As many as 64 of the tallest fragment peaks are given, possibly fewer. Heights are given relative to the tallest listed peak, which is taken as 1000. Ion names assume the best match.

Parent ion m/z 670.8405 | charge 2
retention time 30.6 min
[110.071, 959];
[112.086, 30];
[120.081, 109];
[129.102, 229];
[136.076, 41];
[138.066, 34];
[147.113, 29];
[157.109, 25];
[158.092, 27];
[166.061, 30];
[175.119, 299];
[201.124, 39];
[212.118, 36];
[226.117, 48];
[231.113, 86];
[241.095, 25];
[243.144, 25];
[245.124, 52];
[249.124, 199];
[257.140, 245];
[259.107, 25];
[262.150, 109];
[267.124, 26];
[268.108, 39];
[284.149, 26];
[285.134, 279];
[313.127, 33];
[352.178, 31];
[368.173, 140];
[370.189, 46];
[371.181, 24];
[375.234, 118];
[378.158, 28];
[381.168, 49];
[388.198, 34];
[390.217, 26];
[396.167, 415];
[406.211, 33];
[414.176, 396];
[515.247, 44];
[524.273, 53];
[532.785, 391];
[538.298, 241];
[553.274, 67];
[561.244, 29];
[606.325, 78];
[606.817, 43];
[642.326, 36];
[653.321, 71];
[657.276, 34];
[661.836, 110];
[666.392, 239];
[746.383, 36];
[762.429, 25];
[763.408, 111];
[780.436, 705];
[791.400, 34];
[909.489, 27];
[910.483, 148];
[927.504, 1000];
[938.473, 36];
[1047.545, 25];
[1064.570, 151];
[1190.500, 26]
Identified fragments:
110.071 imm. H
112.086 imm. R-NH3
120.081 imm. F
136.076 imm. Y
157.109 y1-H2O
158.092 y1-NH3
175.119 y1
201.124 int LS
243.144 int NK
245.124 y2-NH3
249.124 a2
257.140 int FH-CO
259.107 b2-H2O
262.150 y2
285.134 int FH
375.234 y3
396.167 b3-H2O
406.211 int NKY
414.176 b3
524.273 y8-NH3(2+)
532.785 y8(2+)
538.298 y4
553.274 int FNKY
561.244 b4
606.325 y9(2+)
657.276 b5-H2O
661.836 precursor-H2O(2+)
666.392 y5
762.429 y6-H2O
763.408 y6-NH3
780.436 y6
909.489 y7-H2O
910.483 y7-NH3
927.504 y7
1047.545 y8-NH3
1064.570 y8
Sequence: EFHFNKYLSR
Confidence: firm
Also possible: nothing close
Chemical formula: C63H89N17O16 | Calculated mass: 1339.6673 Da | Precursor neutral mass: 1339.666 Da

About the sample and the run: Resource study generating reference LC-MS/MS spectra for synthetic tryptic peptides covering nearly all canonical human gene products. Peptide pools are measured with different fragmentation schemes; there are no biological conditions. Recorded for this sample: run type: standard. The fragments were produced by HCD. The sample consists of synthetic peptides.